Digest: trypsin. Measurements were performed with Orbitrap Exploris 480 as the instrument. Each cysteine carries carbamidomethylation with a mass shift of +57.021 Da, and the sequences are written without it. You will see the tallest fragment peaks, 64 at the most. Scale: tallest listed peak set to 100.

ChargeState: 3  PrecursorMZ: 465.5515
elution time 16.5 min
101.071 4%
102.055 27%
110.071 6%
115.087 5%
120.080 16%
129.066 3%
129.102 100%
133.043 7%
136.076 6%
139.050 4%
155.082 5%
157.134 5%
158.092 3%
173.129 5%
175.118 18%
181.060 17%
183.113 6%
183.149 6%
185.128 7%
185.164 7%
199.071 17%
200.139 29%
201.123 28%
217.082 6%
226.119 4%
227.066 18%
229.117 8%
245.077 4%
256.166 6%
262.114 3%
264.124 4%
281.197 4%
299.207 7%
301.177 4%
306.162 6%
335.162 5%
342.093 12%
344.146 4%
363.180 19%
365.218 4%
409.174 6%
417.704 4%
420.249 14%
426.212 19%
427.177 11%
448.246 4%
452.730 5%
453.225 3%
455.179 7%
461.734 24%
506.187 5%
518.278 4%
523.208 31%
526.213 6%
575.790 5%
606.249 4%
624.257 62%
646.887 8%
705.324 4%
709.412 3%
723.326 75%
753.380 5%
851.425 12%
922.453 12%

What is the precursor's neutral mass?
With 1.00728 as the proton mass, (m/z − 1.00728) × 3 = 1393.633 Da.

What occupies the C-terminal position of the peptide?
R = arginine.

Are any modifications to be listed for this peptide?
No.

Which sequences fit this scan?
EDDIAKVTCGMR
Conf.: almost certain, 99%
Other candidates: none close

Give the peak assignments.
- 175.118: y1
- 306.162: y2
- 363.180: y3
- 523.208: y4
- 262.114: y4(2+)
- 624.257: y5
- 723.326: y6
- 851.425: y7
- 426.212: y7(2+)
- 922.453: y8
- 461.734: y8(2+)
- 518.278: y9(2+)
- 575.790: y10(2+)
- 245.077: b2
- 158.092: y1-17
- 506.187: y4-17
- 606.249: y5-18
- 705.324: y6-18
- 417.704: y7-17(2+)
- 452.730: y8-18(2+)
- 453.225: y8-17(2+)
- 227.066: b2-18
- 342.093: b3-18
- 455.179: b4-18
- 526.213: b5-18
- 753.380: b7-18
- 102.055: a1
- 217.082: a2
- 157.134: internal IA-28
- 173.129: internal VT-28
- 183.113: internal VT-18
- 185.128: internal IA
- 200.139: internal AK
- 201.123: internal VT
- 229.117: internal DI
- 299.207: internal AKV
- 344.146: internal DDI
- 133.043: immonium C(cam)